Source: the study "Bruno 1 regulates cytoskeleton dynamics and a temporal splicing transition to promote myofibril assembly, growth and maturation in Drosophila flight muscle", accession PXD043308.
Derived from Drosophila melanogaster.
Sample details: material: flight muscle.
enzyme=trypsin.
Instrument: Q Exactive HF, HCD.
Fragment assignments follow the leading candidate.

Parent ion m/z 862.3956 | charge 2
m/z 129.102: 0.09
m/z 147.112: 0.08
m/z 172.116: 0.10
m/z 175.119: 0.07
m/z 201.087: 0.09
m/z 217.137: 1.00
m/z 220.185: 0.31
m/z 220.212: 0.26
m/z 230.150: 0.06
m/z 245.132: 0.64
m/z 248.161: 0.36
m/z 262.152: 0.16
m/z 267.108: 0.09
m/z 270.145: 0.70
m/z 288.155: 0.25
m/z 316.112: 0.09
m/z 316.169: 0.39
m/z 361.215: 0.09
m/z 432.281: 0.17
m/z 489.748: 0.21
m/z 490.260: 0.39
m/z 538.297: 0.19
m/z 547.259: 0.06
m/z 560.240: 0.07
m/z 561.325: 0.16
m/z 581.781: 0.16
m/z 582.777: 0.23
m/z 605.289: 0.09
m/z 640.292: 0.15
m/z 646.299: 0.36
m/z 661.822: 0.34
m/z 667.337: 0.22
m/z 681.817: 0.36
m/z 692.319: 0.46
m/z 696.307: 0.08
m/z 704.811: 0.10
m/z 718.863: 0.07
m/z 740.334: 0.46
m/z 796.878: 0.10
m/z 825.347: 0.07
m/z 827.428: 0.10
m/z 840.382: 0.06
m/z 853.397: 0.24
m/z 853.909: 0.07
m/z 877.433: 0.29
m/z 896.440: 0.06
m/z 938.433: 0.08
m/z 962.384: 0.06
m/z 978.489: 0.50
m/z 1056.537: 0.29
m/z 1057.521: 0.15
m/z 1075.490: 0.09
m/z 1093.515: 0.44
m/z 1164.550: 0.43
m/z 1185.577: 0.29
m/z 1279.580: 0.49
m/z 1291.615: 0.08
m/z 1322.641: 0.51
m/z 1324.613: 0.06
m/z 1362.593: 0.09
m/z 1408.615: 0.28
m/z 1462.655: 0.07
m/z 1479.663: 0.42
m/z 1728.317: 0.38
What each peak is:
y(1): 175.119
y(2): 262.152
y(3): 361.215
y(4): 490.260
y(5): 605.289
y(6): 692.319
y(7): 877.433
y(8): 978.489
y(8)^2+: 489.748
y(9): 1093.515
y(9)^2+: 547.259
y(10): 1164.550
y(10)^2+: 582.777
y(11): 1279.580
y(11)^2+: 640.292
y(12): 1408.615
y(12)^2+: 704.811
y(13): 1479.663
y(13)^2+: 740.334
y(14)^2+: 796.878
b(2): 245.132
b(3): 316.169
b(5): 560.240
b(13): 1462.655
y(9)-H2O: 1075.490
y(12)-NH3^2+: 696.307
a(2): 217.137
p-H2O^2+: 853.397
AE internal: 201.087
AED internal: 316.112
Putative peptide: MLAEDADTK(+57.02)SDEVSR
Assignment confidence: 0.90
Mods: carbamidomethylation on K9; Molecular formula: C68H114N20O30S; Intensity explained: 55%; Backbone bonds with an ion: 14 of 14; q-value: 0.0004; From protein: Tropomyosin-2 (Tm2, P09491); Position in protein: 153-167; Residues whose order the peaks leave open: none